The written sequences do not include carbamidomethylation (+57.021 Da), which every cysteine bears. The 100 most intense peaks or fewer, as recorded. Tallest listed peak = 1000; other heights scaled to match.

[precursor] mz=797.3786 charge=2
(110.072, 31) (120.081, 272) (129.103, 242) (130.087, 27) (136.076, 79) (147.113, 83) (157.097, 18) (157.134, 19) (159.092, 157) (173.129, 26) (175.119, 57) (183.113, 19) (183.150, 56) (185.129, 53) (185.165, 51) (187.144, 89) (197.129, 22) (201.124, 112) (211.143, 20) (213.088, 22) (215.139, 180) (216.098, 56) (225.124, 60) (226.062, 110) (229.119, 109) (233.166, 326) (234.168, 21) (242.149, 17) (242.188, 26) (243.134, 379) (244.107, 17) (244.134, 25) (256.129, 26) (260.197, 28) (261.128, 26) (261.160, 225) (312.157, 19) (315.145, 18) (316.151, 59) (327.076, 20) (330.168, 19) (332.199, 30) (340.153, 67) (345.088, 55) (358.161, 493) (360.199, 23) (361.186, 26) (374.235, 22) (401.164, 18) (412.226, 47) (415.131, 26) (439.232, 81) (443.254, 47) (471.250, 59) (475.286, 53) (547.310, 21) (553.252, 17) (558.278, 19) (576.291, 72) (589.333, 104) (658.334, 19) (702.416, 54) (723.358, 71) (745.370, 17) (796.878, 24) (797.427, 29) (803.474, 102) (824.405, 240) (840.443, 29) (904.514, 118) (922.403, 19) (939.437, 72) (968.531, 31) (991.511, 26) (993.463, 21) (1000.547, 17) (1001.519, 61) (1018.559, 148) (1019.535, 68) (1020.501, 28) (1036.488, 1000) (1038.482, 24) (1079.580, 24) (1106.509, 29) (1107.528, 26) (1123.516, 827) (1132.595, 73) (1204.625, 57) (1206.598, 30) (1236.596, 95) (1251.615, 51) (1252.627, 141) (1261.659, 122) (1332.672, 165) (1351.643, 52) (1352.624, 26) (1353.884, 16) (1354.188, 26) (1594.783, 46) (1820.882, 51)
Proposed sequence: [+27.9949]-TIDISPDTFHYTR
Match probability: 65%
Competing matches: T[+27.9949]IDISPDTFHYTR - 20%
The site of the modification is ambiguous.
Protein match: Aldehyde dehydrogenase (SMACR_08869, A0A8S8ZEQ2)
Taxon: Sordaria macrospora
Precursor neutral mass: 1592.743 Da
Explained peaks (best match):
mz,ion
110.072,Imm-H
120.081,Imm-F
136.076,Imm-Y
173.129,internal IS-CO
175.119,y1
183.113,internal IS-H2O
201.124,internal IS
213.088,internal PD
215.139,a2
225.124,b2-H2O
229.119,internal ID
243.134,b2
316.151,internal DIS
330.168,a3
340.153,b3-H2O
358.161,b3
439.232,y3
443.254,a4
471.250,b4
553.252,y9-H2O 2+
558.278,b5
576.291,y4
723.358,y5
824.405,y6
922.403,y7-NH3
939.437,y7
1036.488,y8
1123.516,y9
1236.596,y10
1351.643,y11

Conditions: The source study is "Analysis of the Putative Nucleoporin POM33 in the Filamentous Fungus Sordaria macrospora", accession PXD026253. The specimen is from Sordaria macrospora. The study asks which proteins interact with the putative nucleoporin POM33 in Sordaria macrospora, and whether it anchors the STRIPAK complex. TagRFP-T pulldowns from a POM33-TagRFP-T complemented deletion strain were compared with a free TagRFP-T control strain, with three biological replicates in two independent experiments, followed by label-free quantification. Experimental condition: material: mycelium; medium: biomalt maize medium (BMM), liquid; time: 3 days growth; extract: anti-TagRFP-T pulldown, in-gel tryptic digest. Peptides were generated by digestion with trypsin. The mass spectrometer used for acquisition was Q Exactive HF. The software merged each recognised isotope cluster into one peak at charge 1.